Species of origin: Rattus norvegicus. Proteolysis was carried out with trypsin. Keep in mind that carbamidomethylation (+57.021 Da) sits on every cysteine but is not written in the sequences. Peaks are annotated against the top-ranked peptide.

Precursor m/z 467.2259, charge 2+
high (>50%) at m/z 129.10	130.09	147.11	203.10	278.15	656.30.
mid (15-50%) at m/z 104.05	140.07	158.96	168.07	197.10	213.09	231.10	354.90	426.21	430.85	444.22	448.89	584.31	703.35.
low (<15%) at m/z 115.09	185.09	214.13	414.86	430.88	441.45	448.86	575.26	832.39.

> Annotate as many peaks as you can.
{"656.30": "b6+", "129.10": "y1-H2O+", "278.15": "y2+", "147.11": "y1+", "203.10": "a2+", "130.09": "y1-NH3+", "703.35": "y6+", "426.21": "b4-H2O+", "104.05": "imm. M", "231.10": "b2+", "213.09": "b2-H2O+", "444.22": "b4+", "832.39": "y7+", "214.13": "internal-GR"}

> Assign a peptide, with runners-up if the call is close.
TEGRPDMK
Match probability: 99%

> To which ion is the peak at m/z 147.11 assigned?
m/z: 147.11 | Ion: y1+ | Description: the last residue (K), charge 1+

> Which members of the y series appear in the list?
y1, y2, y6 and y7.